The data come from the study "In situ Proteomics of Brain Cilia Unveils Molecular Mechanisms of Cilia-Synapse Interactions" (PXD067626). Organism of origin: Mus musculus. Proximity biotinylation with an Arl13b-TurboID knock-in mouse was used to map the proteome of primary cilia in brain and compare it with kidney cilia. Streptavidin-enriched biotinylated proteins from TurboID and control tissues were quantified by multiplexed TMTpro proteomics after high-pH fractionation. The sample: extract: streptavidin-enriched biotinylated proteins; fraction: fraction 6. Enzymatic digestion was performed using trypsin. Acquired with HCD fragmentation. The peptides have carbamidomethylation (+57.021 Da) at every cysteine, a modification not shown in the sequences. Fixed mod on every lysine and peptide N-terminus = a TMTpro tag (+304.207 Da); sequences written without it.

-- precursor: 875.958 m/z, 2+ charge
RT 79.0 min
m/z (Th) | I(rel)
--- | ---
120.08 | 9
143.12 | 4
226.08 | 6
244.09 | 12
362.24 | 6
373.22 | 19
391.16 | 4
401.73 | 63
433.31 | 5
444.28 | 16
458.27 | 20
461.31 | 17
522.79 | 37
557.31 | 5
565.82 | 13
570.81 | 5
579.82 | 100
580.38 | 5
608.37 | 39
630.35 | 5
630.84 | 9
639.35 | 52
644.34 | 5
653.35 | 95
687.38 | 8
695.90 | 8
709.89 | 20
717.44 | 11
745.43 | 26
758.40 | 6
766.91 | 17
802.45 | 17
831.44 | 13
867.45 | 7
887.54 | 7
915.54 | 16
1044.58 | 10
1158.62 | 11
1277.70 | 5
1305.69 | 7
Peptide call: GVFHGIENFINEA (almost certain)
Mods: only the fixed ones | Theoretical neutral mass: 1749.9011 Da | Share of listed intensity explained: 73% | Cleavages seen: 12 of 12 | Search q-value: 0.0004 | Protein match: Glutamate dehydrogenase 1, mitochondrial (Glud1, P26443) | Neutral mass: 1749.901 Da
What each peak is:
  362.24 b1
  461.31 b2
  608.37 b3
  745.43 b4
  802.45 b5
  915.54 b6
  458.27 b6 2+
  1044.58 b7
  522.79 b7 2+
  1158.62 b8
  579.82 b8 2+
  1305.69 b9
  653.35 b9 2+
  709.89 b10 2+
  766.91 b11 2+
  831.44 b12 2+
  570.81 b8-H2O 2+
  644.34 b9-H2O 2+
  758.40 b11-NH3 2+
  433.31 a2
  580.38 a3
  717.44 a4
  887.54 a6
  1277.70 a9
  867.45 prec-NH3 2+
  226.08 internal-EN-H2O
  244.09 internal-EN
  391.16 internal-ENF
  120.08 imm. F